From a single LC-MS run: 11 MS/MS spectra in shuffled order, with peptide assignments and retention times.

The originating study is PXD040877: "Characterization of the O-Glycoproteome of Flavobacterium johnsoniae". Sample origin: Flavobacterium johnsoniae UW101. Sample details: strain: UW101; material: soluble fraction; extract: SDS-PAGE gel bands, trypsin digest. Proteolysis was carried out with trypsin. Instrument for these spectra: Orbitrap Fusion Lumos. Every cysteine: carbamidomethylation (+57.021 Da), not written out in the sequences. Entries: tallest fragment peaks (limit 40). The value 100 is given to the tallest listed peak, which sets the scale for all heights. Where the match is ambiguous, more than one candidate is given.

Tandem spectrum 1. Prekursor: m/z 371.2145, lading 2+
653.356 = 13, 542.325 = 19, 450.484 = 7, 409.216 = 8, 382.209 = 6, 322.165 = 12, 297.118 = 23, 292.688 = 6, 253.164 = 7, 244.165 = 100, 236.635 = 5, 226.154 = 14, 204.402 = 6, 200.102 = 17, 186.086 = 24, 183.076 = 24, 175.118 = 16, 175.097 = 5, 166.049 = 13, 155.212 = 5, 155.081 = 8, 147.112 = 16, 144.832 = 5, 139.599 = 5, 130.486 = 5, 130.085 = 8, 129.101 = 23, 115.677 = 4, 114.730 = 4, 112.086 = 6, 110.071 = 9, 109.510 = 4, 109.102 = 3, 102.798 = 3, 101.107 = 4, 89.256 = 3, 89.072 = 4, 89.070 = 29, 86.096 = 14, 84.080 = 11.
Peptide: AQANIPK (confidence 85%); another sequence or form (confidence 15%)
Marked peaks:
147.11 y1
244.17 y2
542.33 y5
200.10 b2
129.10 y1-H2O
130.09 y1-NH3
226.15 y2-H2O
653.36 y6-NH3
183.08 b2-NH3
186.09 AN internal
84.08 imm K-NH3
86.10 imm L/I
101.11 imm K
Eluted at 19.8 min

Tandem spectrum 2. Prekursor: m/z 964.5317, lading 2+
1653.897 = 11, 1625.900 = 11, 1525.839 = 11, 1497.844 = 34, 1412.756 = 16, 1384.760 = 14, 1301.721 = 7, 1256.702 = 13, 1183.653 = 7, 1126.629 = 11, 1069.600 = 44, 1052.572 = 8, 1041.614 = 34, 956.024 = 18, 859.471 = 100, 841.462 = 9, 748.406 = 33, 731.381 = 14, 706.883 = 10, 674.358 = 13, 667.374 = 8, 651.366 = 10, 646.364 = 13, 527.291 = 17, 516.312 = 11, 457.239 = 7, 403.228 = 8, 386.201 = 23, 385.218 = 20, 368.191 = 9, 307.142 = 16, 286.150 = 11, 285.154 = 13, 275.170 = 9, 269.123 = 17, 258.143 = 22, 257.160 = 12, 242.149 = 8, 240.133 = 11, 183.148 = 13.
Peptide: ERIQFGKPIGGTQLQQK (confidence 99%)
Marked peaks:
275.17 y2
403.23 y3
516.31 y4
286.15 b2
527.29 b4
674.36 b5
731.38 b6
859.47 b7
1069.60 b9
1126.63 b10
1183.65 b11
1412.76 b13
706.88 b13^2+
1525.84 b14
1653.90 b15
257.16 y2-H2O
258.14 y2-NH3
385.22 y3-H2O
386.20 y3-NH3
1384.76 y13-NH3
1625.90 y15-NH3
269.12 b2-NH3
841.46 b7-H2O
1052.57 b9-NH3
646.36 a5
1041.61 a9
1497.84 a14
956.02 p-NH3^2+
242.15 IQ internal
Eluted at 25.6 min

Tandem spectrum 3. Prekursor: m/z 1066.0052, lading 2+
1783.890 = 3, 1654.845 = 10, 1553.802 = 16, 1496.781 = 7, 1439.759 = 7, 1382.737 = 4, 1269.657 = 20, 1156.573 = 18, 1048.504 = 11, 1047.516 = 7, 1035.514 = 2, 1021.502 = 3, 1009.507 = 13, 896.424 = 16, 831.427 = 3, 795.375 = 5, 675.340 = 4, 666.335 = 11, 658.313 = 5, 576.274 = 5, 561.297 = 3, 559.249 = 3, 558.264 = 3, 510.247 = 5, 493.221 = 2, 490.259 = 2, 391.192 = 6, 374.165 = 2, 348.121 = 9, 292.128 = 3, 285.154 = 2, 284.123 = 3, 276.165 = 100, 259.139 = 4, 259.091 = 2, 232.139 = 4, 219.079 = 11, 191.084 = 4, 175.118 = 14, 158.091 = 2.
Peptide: M[+15.9949]AEETGGGILFITEGVFGMR (confidence 99%)
Marked peaks:
175.12 y1
510.25 y4
666.34 y6
795.38 y7
896.42 y8
1009.51 y9
1156.57 y10
1269.66 y11
1382.74 y12
1439.76 y13
1496.78 y14
1553.80 y15
1654.85 y16
1783.89 y17
219.08 b2
348.12 b3
158.09 y1-NH3
493.22 y4-NH3
284.12 b3-CH4SO
191.08 a2
259.09 EE internal
285.15 GGGI internal
Eluted at 48.1 min

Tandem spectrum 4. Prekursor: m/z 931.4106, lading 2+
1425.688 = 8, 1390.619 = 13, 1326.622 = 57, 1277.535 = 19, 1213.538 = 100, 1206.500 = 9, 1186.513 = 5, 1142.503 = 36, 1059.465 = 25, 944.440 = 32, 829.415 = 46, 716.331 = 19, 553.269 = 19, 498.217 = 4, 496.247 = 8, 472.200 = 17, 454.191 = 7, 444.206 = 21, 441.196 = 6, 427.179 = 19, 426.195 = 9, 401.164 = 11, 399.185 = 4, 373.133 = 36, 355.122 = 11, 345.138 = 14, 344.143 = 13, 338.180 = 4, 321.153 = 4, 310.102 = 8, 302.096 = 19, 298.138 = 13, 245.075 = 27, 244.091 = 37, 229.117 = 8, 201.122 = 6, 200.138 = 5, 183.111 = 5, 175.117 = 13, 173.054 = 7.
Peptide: AGDEVIAM[+15.9949]DDLYGGTYR (confidence 99%)
Marked peaks:
175.12 y1
338.18 y2
496.25 y4
553.27 y5
716.33 y6
829.42 y7
944.44 y8
1059.47 y9
1206.50 y10
1277.54 y11
1390.62 y12
244.09 b3
373.13 b4
472.20 b5
321.15 y2-NH3
1142.50 y10-CH4SO
1213.54 y11-CH4SO
1326.62 y12-CH4SO
1425.69 y13-CH4SO
355.12 b4-H2O
454.19 b5-H2O
345.14 a4
444.21 a5
173.05 GD internal
201.12 EV-CO internal
229.12 EV internal
245.08 DE internal
302.10 GDE internal
344.14 DEV internal
401.16 GDEV internal
Eluted at 33.5 min

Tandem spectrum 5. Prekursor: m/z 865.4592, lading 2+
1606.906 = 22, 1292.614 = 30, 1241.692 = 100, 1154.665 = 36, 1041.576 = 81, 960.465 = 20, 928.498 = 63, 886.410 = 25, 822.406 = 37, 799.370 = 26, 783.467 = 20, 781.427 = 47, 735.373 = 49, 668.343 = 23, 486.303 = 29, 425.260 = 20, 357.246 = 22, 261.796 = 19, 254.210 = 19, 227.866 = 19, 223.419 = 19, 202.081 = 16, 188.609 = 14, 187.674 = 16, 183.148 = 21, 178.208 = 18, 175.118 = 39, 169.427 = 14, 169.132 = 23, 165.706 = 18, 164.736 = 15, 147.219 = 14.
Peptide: SSSNLSLLFINELHR (confidence 99%)
Marked peaks:
175.12 y1
425.26 y3
668.34 y5
781.43 y6
928.50 y7
1041.58 y8
1154.67 y9
1241.69 y10
202.08 SN internal
Eluted at 38.5 min

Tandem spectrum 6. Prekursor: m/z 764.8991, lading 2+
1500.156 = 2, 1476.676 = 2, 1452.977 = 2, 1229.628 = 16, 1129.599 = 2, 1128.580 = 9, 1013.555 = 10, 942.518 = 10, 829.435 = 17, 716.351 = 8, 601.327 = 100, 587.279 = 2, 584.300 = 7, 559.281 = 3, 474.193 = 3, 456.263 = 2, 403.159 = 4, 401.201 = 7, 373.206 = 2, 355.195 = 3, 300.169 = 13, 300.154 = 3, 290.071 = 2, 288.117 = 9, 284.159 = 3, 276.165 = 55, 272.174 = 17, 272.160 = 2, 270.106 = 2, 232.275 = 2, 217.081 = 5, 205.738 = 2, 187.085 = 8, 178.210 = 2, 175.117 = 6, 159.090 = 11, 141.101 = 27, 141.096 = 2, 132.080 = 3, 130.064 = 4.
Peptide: LWTDAIIDPLDTR (confidence 99%)
Marked peaks:
175.12 y1
276.17 y2
601.33 y5
716.35 y6
829.44 y7
942.52 y8
1013.56 y9
1128.58 y10
1229.63 y11
300.17 b2
587.28 b5
584.30 y5-NH3
272.17 a2
559.28 a5
217.08 TD internal
270.11 TDA-H2O internal
288.12 TDA internal
300.15 DAI internal
401.20 TDAI internal
403.16 WTD internal
474.19 WTDA internal
159.09 imm W
Eluted at 44.5 min

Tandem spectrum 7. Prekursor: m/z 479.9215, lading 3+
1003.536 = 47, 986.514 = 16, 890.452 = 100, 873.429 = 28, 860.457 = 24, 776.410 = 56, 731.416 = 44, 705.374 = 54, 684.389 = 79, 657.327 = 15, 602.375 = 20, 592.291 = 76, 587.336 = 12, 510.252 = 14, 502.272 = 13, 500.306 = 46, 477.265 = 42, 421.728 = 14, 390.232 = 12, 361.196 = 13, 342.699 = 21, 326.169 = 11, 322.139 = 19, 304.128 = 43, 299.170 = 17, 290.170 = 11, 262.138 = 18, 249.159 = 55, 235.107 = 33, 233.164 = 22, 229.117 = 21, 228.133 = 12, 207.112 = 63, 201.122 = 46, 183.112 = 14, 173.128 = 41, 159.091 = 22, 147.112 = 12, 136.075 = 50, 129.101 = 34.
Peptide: LSSFLNALDSKDK (confidence 99%)
Marked peaks:
147.11 y1
262.14 y2
390.23 y3
477.27 y4
592.29 y5
705.37 y6
776.41 y7
890.45 y8
1003.54 y9
502.27 y9^2+
201.12 b2
129.10 y1-H2O
873.43 y8-NH3
986.51 y9-NH3
183.11 b2-H2O
173.13 a2
207.11 SF-CO internal
228.13 LN internal
229.12 LD internal
235.11 SF internal
299.17 LNA internal
304.13 SSF-H2O internal
322.14 SSF internal
Eluted at 32.0 min

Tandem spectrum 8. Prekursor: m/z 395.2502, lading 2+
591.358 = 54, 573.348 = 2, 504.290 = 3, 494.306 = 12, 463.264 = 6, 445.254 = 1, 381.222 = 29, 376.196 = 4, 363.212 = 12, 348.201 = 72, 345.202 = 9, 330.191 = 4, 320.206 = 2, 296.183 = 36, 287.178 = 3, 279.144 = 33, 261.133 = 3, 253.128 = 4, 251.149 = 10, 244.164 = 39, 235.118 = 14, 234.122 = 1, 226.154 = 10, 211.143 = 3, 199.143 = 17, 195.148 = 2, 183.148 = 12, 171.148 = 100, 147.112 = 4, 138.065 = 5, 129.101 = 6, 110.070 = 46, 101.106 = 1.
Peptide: VVPIHPK (confidence 99%)
Marked peaks:
147.11 y1
244.16 y2
381.22 y3
494.31 y4
591.36 y5
296.18 y5^2+
199.14 b2
129.10 y1-H2O
226.15 y2-H2O
363.21 y3-H2O
171.15 a2
183.15 PI-CO internal
211.14 PI internal
235.12 HP internal
251.15 IH internal
348.20 PIH internal
445.25 PIHP internal
101.11 imm K
110.07 imm H
Eluted at 20.1 min

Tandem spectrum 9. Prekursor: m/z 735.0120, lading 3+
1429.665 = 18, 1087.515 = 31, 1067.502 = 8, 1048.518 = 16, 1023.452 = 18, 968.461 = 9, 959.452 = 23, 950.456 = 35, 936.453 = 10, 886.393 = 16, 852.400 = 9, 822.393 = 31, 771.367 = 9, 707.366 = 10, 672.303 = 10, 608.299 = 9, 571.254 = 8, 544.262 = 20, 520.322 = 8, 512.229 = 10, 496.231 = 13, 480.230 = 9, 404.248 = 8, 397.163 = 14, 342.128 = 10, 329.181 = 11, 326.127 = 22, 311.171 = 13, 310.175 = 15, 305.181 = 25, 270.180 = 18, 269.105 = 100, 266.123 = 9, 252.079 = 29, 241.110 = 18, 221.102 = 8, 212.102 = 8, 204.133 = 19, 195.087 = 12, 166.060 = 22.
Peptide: MHGAVTLGDGGALHDVTNM[+15.9949]YK (confidence 99%)
Marked peaks:
310.18 y2
571.25 y4
672.30 y5
771.37 y6
886.39 y7
1023.45 y8
512.23 y8^2+
269.11 b2
326.13 b3
397.16 b4
496.23 b5
608.30 y5-CH4SO
707.37 y6-CH4SO
822.39 y7-CH4SO
480.23 y8-CH4SO^2+
1429.67 y14-CH4SO
959.45 y19-NH3^2+
241.11 a2
195.09 HG internal
266.12 HGA internal
329.18 GAVT internal
Eluted at 28.8 min

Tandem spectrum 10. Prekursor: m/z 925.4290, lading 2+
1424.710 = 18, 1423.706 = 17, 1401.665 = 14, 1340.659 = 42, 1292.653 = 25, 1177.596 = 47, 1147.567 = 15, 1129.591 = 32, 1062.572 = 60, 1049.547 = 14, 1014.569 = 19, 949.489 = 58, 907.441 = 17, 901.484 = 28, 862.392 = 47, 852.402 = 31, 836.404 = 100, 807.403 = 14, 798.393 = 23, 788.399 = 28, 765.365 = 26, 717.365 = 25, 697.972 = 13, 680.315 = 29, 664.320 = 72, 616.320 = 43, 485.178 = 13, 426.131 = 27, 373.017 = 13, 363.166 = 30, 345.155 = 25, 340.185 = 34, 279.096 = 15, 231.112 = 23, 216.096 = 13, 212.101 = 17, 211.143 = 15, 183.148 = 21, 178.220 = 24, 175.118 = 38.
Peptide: FSQM[+15.9949]YDLLATPNMFR (confidence 99%)
Marked peaks:
175.12 y1
664.32 y5
765.37 y6
836.40 y7
949.49 y8
1062.57 y9
1177.60 y10
1340.66 y11
363.17 b3
345.16 b3-H2O
212.10 PN internal
216.10 SQ internal
279.10 YD internal
426.13 M[+15.9949]YD internal
Eluted at 40.9 min

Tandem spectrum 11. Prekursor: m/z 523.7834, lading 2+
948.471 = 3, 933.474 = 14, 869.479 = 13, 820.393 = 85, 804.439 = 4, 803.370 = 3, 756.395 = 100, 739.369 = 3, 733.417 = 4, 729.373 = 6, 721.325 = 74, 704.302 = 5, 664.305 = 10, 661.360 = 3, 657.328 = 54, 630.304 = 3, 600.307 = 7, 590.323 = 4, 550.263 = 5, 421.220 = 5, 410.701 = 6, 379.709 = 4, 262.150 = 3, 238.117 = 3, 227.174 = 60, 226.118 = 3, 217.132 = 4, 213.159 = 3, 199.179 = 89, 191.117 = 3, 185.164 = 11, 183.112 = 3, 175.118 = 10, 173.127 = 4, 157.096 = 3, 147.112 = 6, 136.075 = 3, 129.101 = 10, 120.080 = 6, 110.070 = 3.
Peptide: ILVGNEM[+15.9949]VR (confidence 99%)
Marked peaks:
175.12 y1
421.22 y3
550.26 y4
664.31 y5
721.33 y6
820.39 y7
410.70 y7^2+
933.47 y8
227.17 b2
600.31 y5-CH4SO
657.33 y6-CH4SO
704.30 y6-NH3
756.40 y7-CH4SO
803.37 y7-NH3
869.48 y8-CH4SO
199.18 a2
129.10 VG-CO internal
157.10 VG internal
185.16 LV-CO internal
213.16 LV internal
Eluted at 25.7 min